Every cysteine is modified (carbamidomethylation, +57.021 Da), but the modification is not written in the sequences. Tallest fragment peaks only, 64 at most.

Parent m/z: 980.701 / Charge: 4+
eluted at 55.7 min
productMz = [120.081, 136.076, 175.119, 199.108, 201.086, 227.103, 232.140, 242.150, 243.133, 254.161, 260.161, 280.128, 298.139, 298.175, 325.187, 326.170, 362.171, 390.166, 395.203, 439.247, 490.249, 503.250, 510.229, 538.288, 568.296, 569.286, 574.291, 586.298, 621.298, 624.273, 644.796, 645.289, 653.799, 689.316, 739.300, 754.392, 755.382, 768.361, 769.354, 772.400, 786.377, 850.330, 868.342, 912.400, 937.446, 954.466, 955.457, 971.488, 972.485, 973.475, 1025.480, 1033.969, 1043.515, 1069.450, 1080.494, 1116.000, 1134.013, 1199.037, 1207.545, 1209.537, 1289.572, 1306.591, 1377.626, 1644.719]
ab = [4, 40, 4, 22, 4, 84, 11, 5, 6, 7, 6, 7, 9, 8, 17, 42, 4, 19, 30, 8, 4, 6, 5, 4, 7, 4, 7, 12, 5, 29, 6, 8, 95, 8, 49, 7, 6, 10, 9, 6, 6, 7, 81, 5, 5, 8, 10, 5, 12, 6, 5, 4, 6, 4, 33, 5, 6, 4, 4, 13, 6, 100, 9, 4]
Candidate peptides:
* [Acetyl]-LCKEGIKDGATMKTFCGTPEYLAPEVLEDNDYGR | very likely
Modified residues: acetylation on the N-terminus; Chemical formula: C169H263N43O58S3; Share of listed intensity explained: 77%; Bond coverage: 12 of 33; From protein: RAC-alpha serine/threonine-protein kinase (AKT1, P31749); Protein positions: 295-328; Order not shown by the fragments: L1-G9, A10-L22, V26-L27
Ions assigned:
m/z 1306.59: y11
m/z 653.80: y11++
m/z 227.10: PE internal
m/z 868.34: y7
m/z 739.30: y6
m/z 326.17: PEV internal
m/z 136.08: imm(Y)
m/z 1080.49: y9
m/z 395.20: y3
m/z 624.27: y5
m/z 199.11: TP internal
m/z 390.17: PEY internal
m/z 1209.54: y10
m/z 232.14: y2
m/z 298.14: APE internal
m/z 1377.63: y12
m/z 689.32: y12++
m/z 645.29: y11-NH3++
m/z 568.30: PEVLE internal
m/z 850.33: y7-H2O
m/z 280.13: APE-H2O internal
m/z 503.25: PEYL internal
m/z 1289.57: y11-NH3
m/z 644.80: y11-H2O++
m/z 1043.52: b9
m/z 243.13: LE internal
m/z 510.23: y4
m/z 120.08: imm(F)
m/z 175.12: y1

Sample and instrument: The sample derives from Homo sapiens. The peptide ions were fragmented by HCD.